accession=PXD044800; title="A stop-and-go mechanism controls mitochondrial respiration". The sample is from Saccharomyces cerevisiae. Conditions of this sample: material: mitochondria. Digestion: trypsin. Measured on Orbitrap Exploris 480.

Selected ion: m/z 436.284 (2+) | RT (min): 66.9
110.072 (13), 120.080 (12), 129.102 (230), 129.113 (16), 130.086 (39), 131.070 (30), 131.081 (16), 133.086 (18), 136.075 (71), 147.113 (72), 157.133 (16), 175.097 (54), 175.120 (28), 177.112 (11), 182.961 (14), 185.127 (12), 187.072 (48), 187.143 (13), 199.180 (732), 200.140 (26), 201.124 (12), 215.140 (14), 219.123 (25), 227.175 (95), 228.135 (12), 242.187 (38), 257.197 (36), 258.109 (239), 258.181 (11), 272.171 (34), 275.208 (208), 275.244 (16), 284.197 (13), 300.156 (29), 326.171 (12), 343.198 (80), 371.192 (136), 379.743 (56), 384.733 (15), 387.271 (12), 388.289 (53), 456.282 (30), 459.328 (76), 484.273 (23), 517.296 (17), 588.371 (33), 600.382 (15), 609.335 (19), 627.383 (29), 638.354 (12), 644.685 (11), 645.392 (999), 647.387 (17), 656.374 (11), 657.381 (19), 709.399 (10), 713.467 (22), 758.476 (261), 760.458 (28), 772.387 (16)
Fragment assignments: 147.113 = y1 | 275.208 = y2 | 388.289 = y3 | 459.328 = y4 | 588.371 = y5 | 645.392 = y6 | 758.476 = y7 | 379.743 = y7²⁺ | 227.175 = b2 | 284.197 = b3 | 484.273 = b5 | 129.102 = y1-H2O | 130.086 = y1-NH3 | 257.197 = y2-H2O | 258.181 = y2-NH3 | 627.383 = y6-H2O | 199.180 = a2 | 456.282 = a5 | 157.133 = internal AI-CO | 185.127 = internal AI | 187.072 = internal GE | 242.187 = internal IK | 258.109 = internal GEA | 300.156 = internal IGE | 371.192 = internal IGEA
Likeliest peptide: LIGEAIKK
How sure: near certain, 99%
PTMs: none
Elemental formula: C40H74N10O11
Theoretical neutral mass: 870.5539 Da
Share of listed intensity explained: 82%
Bonds covered: 7 of 7
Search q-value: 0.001
Organism: Saccharomyces cerevisiae
Precursor neutral mass: 870.553 Da
Specificity: one end was not made by the enzyme
Order taken from the database: none